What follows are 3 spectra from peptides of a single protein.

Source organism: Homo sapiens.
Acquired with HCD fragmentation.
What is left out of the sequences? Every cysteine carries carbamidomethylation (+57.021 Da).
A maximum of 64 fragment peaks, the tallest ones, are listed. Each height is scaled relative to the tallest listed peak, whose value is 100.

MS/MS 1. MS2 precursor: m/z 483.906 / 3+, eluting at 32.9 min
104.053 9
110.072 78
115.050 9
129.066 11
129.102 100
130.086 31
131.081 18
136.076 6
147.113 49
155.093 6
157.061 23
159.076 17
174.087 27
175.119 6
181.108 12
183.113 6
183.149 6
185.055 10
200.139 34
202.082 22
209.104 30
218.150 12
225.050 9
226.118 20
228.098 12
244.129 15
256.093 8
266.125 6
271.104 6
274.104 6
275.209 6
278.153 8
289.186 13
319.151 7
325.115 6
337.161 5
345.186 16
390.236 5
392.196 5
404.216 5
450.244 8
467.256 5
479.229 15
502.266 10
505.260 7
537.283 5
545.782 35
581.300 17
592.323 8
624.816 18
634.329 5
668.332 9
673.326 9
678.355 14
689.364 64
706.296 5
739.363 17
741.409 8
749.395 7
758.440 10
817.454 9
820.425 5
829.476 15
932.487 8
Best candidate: NSSASADKPLSNMK - high
Peak annotations:
147.11 → y1
278.15 → y2
392.20 → y3
479.23 → y4
689.36 → y6
345.19 → y6++
817.45 → y7
932.49 → y8
502.27 → y9++
545.78 → y10++
581.30 → y11++
624.82 → y12++
668.33 → y13++
202.08 → b2
129.10 → y1-H2O
130.09 → y1-NH3
185.06 → b2-NH3
271.10 → b3-H2O
174.09 → a2
256.09 → int SAD-H2O
274.10 → int SAD
104.05 → Imm-M
Probable second peptide in the scan: HAQLLDAAK (2+, m/z 483.77): b2 209.10, y2 218.15, y3 289.19, b3 337.16, y4 404.22, b4 450.24, b6 678.36, b7 749.40, y7 758.44, y8 829.48

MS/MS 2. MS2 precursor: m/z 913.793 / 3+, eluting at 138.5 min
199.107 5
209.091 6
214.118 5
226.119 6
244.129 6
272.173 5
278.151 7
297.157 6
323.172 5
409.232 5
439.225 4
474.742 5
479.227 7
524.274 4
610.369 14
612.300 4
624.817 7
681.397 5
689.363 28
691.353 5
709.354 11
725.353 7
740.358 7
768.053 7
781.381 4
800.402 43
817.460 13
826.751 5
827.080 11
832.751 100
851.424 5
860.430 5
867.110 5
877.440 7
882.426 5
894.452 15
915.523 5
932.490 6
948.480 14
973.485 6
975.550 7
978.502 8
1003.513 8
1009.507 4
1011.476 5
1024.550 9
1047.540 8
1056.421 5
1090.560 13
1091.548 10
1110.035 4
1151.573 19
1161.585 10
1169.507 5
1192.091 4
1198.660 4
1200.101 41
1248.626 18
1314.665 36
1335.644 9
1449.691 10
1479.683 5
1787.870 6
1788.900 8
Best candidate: AATPPPSTASAPAAVNSSASADKPLSNMK - high
Peak annotations:
278.15 → y2
479.23 → y4
689.36 → y6
817.46 → y7
409.23 → y7++
932.49 → y8
1003.51 → y9
1090.56 → y10
1161.59 → y11
1248.63 → y12
624.82 → y12++
1335.64 → y13
1449.69 → y14
725.35 → y14++
1787.87 → y18
894.45 → y18++
973.49 → y20++
1151.57 → y24++
1200.10 → y25++
832.75 → y26+++
244.13 → b3
226.12 → b3-H2O
323.17 → b4-H2O

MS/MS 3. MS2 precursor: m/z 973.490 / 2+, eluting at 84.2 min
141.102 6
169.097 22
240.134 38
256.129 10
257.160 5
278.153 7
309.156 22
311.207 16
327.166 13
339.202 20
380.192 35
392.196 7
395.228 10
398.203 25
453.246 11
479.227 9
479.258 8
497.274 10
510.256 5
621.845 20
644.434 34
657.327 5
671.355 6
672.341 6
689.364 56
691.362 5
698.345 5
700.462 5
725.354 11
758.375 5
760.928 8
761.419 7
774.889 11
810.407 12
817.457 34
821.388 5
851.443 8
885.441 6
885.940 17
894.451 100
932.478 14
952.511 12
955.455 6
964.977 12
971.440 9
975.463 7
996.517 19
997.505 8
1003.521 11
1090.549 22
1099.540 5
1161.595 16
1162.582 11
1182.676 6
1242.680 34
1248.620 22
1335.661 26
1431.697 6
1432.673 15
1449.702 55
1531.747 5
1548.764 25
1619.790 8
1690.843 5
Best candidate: SAPAAVNSSASADKPLSNMK - high
Peak annotations:
278.15 → y2
392.20 → y3
479.23 → y4
689.36 → y6
817.46 → y7
932.48 → y8
1003.52 → y9
1090.55 → y10
1161.60 → y11
1248.62 → y12
1335.66 → y13
1449.70 → y14
725.35 → y14++
1548.76 → y15
774.89 → y15++
1619.79 → y16
810.41 → y16++
1690.84 → y17
894.45 → y18++
256.13 → b3
327.17 → b4
398.20 → b5
497.27 → b6
698.35 → b8
671.36 → y6-H2O
672.34 → y6-NH3
1431.70 → y14-H2O
1432.67 → y14-NH3
1531.75 → y15-NH3
885.44 → y18-H2O++
885.94 → y18-NH3++
309.16 → b4-H2O
380.19 → b5-H2O
479.26 → b6-H2O
964.98 → precursor-NH3++
141.10 → int AP-CO
169.10 → int AP
240.13 → int APA
339.20 → int PAAV
453.25 → int PAAVN

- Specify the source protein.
  Poly [ADP-ribose] polymerase 1 (PARP1, P09874).

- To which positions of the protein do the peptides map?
  AATPPPSTASAPAAVNSSASADKPLSNMK (366-394), SAPAAVNSSASADKPLSNMK (375-394), NSSASADKPLSNMK (381-394).

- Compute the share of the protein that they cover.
  The sequence coverage is 29 of 1014 residues, equal to 3%.